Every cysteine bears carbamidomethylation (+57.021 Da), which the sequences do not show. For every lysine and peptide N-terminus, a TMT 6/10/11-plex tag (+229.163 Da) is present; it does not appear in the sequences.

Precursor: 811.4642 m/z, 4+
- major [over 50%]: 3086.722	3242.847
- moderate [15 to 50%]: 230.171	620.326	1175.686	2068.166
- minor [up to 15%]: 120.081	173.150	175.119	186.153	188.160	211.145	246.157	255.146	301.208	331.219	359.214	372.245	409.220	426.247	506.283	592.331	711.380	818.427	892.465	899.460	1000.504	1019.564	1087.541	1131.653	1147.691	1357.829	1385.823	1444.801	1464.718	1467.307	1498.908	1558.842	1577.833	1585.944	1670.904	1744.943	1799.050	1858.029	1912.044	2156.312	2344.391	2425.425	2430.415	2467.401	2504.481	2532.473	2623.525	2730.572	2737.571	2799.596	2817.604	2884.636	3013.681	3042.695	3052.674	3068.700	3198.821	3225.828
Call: EFNPTKPLLSVNKSTSTPTSPGPR (99%)
Monoisotopic mass: 3241.8279 Da
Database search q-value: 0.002
Protein match: Ataxin-2-like protein (ATXN2L, Q8WWM7)
Location: 665-688
Annotation: 175.119 [y1] | 426.247 [y4] | 711.380 [y7] | 899.460 [y9] | 1000.504 [y10] | 1087.541 [y11] | 1444.801 [y12] | 1558.842 [y13] | 1744.943 [y15] | 1858.029 [y16] | 2068.166 [y18] | 2425.425 [y19] | 2623.525 [y21] | 2737.571 [y22] | 2884.636 [y23] | 359.214 [b1] | 506.283 [b2] | 620.326 [b3] | 818.427 [b5] | 1175.686 [b6] | 1385.823 [b8] | 1498.908 [b9] | 1585.944 [b10] | 1799.050 [b12] | 2156.312 [b13] | 2344.391 [b15] | 2532.473 [b17] | 2730.572 [b19] | 2817.604 [b20] | 255.146 [y2-NH3] | 409.220 [y4-NH3] | 2799.596 [b20-H2O] | 331.219 [a1] | 592.331 [a3] | 1147.691 [a6] | 1357.829 [a8] | 2504.481 [a17] | 3242.847 [p] | 211.145 [internal-PL] | 120.081 [imm. F] | 230.171 [cleaved tag]

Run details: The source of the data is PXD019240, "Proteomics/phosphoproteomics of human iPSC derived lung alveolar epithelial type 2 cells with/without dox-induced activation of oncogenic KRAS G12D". Sample from Homo sapiens. Sample conditions: strain: iPSC line with NKX2-1 GFP and SFTPC tdTomato reporters; material: iPSC-derived alveolar epithelial type 2 cells; genotype: doxycycline-inducible KRAS G12D in AAVS1; extract: whole proteome; tmt mix: doxycycline vs vehicle. Cleaved with trypsin. The instrument used was Q Exactive HF-X. The peak lists were processed by MaxQuant, which moves fragments of known charge to their 1+ m/z.